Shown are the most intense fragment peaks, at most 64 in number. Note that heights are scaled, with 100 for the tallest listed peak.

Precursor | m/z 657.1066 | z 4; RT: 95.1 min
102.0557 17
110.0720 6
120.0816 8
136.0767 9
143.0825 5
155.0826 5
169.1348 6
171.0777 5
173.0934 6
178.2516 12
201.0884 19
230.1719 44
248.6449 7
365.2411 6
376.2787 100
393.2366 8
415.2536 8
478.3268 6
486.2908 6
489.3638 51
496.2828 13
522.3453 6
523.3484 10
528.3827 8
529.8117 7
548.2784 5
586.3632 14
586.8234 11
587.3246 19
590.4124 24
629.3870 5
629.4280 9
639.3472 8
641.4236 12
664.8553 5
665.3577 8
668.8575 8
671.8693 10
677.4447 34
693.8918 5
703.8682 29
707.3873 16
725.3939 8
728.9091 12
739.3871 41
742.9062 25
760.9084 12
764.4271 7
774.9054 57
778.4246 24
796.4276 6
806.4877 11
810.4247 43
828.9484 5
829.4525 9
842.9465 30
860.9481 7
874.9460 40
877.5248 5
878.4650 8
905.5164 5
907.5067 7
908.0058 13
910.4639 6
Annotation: 376.2787 = y1 +K[+229.1629] | 489.3638 = y2 +L | 590.4124 = y3 +T | 677.4447 = y4 +S | 806.4877 = y5 +E | 877.5248 = y6 +A | 393.2366 = b1 +[+229.1629]-Y | 639.3472 = b8++ | 703.8682 = b9++ +E | 739.3871 = b10++ +A | 774.9054 = b11++ +A | 810.4247 = b12++ +A | 874.9460 = b13++ +E | 910.4639 = b14++ +A | 905.5164 = b5-NH3 | 365.2411 = a1 | 478.3268 = a2 | 143.0825 = int AA | 173.0934 = int EA-CO | 201.0884 = int EA | 102.0557 = E immonium | 136.0767 = Y immonium | 230.1719 = intact tag
Shortlist:
- [+229.1629]-YIM[+15.9949]LRPEEEAAAEAESTLK[+229.1629] (very strong)
Backbone bonds with an ion: 12 of 18
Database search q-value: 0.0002
Measured neutral mass: 2624.397 Da

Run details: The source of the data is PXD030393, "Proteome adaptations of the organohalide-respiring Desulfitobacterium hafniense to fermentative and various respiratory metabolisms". Sample species: Desulfitobacterium hafniense DCB-2. Recorded for this sample: strain: DCB-2; material: cells; extract: OFF-Gel peptide fraction; fraction: 01. The digestion used trypsin. Mass spectrometer Orbitrap Fusion Lumos, fragmentation HCD.